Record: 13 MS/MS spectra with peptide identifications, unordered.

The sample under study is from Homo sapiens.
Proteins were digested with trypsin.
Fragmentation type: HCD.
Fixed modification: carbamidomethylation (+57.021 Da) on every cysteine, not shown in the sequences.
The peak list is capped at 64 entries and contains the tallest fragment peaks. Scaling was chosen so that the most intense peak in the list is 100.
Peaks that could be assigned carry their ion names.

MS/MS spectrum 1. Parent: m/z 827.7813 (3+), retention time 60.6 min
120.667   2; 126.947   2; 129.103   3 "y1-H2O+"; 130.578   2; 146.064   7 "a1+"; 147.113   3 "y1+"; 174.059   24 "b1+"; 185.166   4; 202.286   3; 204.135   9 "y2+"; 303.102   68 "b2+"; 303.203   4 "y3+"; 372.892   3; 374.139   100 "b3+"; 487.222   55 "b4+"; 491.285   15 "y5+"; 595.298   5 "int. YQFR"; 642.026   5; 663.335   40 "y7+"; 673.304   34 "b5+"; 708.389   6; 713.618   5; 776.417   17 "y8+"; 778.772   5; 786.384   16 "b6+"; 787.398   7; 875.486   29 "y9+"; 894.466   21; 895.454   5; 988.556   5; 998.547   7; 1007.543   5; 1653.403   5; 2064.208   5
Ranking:
1. (+42.01)-MEAIWLYQFRLIVIGDSTVGK: 99%
PTMs: acetylation on the N-terminus
Order taken from the database: Y7-I12, G15-D16, S17-T18

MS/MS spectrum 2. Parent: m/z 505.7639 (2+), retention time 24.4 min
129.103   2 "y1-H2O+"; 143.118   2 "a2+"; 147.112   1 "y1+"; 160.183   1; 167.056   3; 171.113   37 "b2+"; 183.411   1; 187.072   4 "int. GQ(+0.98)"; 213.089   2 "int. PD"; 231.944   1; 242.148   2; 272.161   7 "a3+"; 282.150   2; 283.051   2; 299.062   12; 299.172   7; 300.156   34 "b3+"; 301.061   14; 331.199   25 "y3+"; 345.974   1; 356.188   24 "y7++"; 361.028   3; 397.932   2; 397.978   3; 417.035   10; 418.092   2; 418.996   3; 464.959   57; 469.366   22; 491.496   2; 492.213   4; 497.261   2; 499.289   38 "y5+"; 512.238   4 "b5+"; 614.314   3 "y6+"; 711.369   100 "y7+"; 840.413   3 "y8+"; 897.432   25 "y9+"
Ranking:
1. LGQ(+0.98)PDPAPSK: 99%
PTMs: deamidation on Q3
Order taken from the database: P6-A7, P8-S9

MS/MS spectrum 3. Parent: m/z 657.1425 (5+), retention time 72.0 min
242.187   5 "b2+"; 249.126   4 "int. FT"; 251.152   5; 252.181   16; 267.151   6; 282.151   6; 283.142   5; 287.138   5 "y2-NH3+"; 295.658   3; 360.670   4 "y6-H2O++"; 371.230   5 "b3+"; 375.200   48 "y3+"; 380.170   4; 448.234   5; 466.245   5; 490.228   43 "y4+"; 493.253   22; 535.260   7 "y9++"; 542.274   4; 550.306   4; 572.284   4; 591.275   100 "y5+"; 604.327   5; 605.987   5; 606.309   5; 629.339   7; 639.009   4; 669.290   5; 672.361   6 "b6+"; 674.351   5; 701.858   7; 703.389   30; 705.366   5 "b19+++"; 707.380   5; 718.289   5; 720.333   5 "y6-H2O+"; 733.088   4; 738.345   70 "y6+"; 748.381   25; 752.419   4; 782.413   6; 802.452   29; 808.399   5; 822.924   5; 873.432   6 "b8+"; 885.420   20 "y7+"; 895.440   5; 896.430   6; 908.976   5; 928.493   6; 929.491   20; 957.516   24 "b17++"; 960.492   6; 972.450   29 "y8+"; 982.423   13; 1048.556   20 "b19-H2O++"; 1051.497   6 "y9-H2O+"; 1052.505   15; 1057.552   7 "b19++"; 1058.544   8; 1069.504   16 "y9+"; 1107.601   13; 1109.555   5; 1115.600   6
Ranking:
1. LKETAENSLKKPVTDCVISVPSFFTDAER: 90%
PTMs: only the fixed ones
Order taken from the database: L1-K2, T4-E6, N7-S8, L9-V17, I18-S19, A27-R29

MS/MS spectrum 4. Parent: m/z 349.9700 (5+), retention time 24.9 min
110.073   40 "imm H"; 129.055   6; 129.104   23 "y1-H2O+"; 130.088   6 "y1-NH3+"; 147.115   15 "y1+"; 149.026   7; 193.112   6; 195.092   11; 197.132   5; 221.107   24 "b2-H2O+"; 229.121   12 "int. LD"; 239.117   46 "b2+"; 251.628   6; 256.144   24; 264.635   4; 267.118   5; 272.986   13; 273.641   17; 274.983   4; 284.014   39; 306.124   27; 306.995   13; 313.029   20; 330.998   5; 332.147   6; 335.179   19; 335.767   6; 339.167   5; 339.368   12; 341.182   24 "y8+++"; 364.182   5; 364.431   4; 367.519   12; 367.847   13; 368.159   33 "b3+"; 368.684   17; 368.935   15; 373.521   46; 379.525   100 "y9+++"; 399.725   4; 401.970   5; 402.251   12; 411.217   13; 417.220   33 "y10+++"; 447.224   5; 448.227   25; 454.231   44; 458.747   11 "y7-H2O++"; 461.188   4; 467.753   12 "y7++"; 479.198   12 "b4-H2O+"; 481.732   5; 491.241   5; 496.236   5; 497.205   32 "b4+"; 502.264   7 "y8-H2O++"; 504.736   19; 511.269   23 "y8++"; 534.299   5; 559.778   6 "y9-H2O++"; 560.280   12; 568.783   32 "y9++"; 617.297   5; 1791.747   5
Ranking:
1. HTEELDSHLRDEHK: 99%
PTMs: none
Order taken from the database: H1-T2, H8-H13

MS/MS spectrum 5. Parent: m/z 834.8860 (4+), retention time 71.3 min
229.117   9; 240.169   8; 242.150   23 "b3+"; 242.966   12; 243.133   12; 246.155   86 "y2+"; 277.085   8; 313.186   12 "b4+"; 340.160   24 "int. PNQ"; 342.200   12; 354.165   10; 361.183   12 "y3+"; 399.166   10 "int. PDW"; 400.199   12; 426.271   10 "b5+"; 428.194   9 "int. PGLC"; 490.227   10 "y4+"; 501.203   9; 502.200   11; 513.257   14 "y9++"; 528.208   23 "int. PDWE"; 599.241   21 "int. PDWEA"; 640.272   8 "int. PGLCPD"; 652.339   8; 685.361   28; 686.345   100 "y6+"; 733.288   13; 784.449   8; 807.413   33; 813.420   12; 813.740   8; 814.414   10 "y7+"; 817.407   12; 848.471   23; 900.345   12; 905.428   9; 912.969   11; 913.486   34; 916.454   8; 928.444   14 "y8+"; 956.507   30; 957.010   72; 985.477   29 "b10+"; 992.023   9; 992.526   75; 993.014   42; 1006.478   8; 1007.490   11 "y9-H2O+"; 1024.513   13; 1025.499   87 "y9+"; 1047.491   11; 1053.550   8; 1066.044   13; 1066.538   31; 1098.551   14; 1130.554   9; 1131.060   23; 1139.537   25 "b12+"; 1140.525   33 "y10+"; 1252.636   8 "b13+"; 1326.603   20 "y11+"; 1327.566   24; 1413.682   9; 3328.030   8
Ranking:
1. ALGALVDNCAPGLCPDWEAWDPNQPVEN(+0.98)AR: 99%
PTMs: deamidation on N28
Order taken from the database: A1-G3, V6-A10, P11-G12, C14-A19, P25-V26, A29-R30

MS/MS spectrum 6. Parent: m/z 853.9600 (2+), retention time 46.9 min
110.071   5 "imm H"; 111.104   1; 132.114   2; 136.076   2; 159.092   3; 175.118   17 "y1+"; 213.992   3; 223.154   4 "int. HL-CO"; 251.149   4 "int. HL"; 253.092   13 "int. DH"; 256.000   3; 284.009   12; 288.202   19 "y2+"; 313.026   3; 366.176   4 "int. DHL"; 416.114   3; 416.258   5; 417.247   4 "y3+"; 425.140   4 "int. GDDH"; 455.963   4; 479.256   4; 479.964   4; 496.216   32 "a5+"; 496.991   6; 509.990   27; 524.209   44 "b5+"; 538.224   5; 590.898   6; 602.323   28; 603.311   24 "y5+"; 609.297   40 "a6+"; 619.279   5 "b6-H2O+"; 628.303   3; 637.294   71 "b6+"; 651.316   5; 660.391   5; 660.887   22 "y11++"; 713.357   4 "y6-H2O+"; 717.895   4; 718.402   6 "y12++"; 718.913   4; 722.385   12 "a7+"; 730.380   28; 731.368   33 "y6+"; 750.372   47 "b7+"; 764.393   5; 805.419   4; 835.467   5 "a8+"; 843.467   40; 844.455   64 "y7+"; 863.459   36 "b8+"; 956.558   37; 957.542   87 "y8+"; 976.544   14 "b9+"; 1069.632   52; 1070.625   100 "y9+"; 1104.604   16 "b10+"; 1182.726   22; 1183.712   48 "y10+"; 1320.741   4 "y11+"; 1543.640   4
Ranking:
1. VGDDHLLLLQGEQ(+0.98)LR: 85%
2. VGDDHLLLLQGEQLR selected as M+1: 10%
PTMs: deamidation on Q13
Order taken from the database: V1-D3, G11-E12

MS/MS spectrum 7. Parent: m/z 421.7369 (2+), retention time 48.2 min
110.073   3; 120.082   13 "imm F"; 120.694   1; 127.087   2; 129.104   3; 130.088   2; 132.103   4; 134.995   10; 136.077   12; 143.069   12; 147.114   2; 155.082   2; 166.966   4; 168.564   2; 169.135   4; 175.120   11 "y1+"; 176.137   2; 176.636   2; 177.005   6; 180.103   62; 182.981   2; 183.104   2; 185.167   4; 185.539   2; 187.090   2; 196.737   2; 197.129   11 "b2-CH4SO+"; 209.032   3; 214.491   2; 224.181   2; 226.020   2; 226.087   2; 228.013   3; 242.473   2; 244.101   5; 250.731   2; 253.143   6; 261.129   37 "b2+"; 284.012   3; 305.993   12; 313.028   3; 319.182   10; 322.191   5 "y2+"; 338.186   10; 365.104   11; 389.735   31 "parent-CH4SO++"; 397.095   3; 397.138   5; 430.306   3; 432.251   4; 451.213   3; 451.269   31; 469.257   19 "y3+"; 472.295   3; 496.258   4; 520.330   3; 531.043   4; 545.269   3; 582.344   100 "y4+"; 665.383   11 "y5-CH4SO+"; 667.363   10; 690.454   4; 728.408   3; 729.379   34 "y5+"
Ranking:
1. IM(+15.99)LFFR: 99%
PTMs: oxidation on M2
Order taken from the database: none

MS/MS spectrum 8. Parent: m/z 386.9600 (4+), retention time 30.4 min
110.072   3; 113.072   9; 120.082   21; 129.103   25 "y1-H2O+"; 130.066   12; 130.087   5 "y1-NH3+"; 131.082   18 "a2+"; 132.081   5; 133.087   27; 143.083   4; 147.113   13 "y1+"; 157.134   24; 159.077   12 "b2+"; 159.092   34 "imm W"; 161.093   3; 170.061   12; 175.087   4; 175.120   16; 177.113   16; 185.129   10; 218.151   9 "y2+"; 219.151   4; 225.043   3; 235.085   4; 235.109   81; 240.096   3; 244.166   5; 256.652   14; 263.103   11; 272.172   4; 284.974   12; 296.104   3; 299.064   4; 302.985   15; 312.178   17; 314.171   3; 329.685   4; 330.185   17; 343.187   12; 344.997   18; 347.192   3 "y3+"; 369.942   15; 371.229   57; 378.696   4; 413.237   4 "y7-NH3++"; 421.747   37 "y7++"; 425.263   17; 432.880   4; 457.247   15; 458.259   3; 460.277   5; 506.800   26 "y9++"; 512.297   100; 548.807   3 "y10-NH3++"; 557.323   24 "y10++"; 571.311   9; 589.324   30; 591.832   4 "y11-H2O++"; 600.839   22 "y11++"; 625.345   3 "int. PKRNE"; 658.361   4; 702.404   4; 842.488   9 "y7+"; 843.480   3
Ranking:
1. GTWSTGLPKRNEAK: 99%
PTMs: none
Order taken from the database: G1-T2, G6-L7, P8-N11

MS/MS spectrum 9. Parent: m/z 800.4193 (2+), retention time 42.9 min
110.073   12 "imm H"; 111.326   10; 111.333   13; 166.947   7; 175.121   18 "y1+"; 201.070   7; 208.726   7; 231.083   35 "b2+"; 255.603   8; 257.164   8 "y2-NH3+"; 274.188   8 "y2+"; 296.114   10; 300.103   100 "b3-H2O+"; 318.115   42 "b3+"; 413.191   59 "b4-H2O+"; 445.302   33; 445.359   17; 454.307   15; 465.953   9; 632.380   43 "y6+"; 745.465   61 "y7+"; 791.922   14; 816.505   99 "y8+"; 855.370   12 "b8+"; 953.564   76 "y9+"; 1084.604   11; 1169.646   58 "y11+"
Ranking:
1. (+42.01)-GMSLSEHALSTAVVR: 99%
PTMs: acetylation on the N-terminus
Order taken from the database: G1-M2, S5-E6, S10-V13

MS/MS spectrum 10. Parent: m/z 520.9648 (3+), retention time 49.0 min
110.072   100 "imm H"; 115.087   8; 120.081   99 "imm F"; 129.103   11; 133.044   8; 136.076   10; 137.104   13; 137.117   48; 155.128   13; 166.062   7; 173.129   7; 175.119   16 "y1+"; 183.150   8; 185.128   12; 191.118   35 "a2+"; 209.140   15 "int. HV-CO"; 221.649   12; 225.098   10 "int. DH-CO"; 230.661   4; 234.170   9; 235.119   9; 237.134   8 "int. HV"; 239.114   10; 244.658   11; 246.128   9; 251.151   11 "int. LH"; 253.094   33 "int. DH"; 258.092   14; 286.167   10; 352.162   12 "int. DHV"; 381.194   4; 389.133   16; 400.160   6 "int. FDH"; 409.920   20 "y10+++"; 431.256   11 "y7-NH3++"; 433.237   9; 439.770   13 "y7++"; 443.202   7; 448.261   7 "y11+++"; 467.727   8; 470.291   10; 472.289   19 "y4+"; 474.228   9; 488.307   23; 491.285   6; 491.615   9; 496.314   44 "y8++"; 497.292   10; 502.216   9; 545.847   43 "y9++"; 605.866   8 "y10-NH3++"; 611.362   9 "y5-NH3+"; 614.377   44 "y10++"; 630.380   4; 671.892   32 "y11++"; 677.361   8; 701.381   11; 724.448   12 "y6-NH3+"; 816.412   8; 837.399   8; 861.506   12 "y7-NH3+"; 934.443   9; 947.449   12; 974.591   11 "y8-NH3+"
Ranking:
1. AFDHVLHLRPLSR: 99%
PTMs: none
Order taken from the database: A1-F2, H7-R9, P10-S12

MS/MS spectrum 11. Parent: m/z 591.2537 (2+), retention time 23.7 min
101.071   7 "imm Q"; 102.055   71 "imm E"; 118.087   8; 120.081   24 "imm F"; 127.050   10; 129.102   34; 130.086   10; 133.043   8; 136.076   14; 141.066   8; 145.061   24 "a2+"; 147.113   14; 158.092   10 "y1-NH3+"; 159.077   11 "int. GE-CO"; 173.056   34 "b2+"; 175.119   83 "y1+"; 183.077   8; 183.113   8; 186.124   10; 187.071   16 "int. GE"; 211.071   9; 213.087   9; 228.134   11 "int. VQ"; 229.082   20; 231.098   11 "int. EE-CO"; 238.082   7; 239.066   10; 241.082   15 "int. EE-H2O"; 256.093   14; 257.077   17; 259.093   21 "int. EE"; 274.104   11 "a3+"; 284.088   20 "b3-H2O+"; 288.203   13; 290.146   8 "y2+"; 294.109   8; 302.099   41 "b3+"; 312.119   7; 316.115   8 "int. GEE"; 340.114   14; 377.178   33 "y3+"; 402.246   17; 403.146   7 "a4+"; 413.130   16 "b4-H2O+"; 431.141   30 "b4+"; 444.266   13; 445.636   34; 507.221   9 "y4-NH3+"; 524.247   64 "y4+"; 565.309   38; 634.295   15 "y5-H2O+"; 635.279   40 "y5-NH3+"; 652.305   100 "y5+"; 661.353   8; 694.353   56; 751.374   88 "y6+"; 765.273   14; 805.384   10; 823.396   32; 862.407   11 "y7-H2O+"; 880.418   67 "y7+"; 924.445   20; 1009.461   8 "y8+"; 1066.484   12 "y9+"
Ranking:
1. N(+0.98)GEEVQFSDR: 90%
PTMs: deamidation on N1
Order taken from the database: none

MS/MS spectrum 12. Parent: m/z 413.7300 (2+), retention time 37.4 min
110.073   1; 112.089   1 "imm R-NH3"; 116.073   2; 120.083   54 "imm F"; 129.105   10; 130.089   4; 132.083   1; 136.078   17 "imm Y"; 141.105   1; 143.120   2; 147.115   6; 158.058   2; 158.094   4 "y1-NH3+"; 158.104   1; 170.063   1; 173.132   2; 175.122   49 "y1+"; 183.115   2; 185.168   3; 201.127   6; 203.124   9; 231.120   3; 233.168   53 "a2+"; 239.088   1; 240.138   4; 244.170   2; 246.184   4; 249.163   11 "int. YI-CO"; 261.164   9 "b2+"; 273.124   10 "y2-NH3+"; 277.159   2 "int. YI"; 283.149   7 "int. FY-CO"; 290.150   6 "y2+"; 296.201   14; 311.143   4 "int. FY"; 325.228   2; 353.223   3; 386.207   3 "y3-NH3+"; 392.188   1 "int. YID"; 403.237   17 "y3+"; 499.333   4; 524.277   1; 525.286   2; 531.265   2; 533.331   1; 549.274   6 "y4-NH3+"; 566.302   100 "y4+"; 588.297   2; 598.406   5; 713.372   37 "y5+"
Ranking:
1. IFYIDR: 99%
PTMs: none
Order taken from the database: none

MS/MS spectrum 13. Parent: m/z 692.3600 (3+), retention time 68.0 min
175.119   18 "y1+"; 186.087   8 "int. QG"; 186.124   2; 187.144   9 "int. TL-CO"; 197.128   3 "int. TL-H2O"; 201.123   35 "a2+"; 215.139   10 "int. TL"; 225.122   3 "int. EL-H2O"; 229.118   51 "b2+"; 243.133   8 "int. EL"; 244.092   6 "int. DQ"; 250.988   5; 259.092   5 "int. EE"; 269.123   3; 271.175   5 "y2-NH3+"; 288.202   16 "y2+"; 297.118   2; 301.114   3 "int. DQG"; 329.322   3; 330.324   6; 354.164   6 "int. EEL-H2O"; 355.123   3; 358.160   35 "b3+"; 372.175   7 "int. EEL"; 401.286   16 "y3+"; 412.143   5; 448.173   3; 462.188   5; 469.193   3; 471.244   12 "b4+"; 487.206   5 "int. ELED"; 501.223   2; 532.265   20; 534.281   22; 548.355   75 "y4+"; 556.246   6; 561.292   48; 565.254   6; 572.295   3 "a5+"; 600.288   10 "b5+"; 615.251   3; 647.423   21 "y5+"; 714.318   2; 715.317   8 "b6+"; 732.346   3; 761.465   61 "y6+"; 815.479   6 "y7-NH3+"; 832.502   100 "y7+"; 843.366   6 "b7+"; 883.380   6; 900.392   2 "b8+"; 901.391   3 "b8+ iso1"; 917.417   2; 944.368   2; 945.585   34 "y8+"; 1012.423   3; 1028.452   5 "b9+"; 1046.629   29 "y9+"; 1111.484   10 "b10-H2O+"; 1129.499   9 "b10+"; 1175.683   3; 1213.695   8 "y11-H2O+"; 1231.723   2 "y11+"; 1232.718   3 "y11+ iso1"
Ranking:
1. VEELEDQGQTLANVFILR selected as M+1: 90%
PTMs: none
Order taken from the database: V1-E2